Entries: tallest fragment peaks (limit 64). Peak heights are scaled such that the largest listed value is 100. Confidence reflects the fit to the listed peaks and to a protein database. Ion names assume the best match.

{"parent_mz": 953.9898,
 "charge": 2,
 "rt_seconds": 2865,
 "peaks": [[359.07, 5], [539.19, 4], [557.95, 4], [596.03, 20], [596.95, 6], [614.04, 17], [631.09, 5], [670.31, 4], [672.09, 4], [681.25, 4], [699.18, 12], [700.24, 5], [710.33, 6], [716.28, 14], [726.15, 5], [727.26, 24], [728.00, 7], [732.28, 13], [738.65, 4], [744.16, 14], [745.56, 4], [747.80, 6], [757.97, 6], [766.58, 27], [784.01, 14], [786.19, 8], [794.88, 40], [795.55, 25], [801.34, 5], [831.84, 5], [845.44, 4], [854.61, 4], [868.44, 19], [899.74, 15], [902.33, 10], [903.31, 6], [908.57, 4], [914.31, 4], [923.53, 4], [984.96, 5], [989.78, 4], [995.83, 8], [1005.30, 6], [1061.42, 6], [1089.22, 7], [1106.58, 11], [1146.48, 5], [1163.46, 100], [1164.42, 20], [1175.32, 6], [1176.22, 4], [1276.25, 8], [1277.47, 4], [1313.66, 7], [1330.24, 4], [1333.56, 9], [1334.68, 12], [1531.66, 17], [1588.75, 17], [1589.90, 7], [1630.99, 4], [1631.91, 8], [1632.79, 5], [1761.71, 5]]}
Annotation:
ion	m/z
b3-NH3	359.07
b6-NH3	614.04
a7	716.28
b7-H2O	726.15
b7-NH3	727.26
y6	732.28
b7	744.16
y15++	766.58
b8-NH3	784.01
y16++	794.88
b8	801.34
y7	845.44
y17++	868.44
y8	902.33
y8 iso1	903.31
b10	1005.30
y10	1106.58
y11-NH3	1146.48
y11	1163.46
y11 iso1	1164.42
b12	1175.32
b12 iso1	1176.22
y13	1333.56
y15	1531.66
y16	1588.75
y16 iso1	1589.90
Sequence: [+57.0215]-NFGPTGIGFGGLTQQVEK (probable)
Modifications: carbamidomethylation on the N-terminus
Formula: C85H131N23O27
Calculated monoisotopic mass: 1905.9585 Da
Mass error: +3.4 ppm
Bonds covered: 9 of 17
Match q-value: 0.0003
Taxon: Mus musculus
Neutral mass: 1905.965 Da

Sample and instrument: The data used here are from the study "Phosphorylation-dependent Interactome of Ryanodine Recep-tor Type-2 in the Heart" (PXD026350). The analysed material came from Mus musculus. The digest was prepared with trypsin. Measured on LTQ Orbitrap Discovery (CID). The fragment scans are low resolution (about ±0.5 m/z).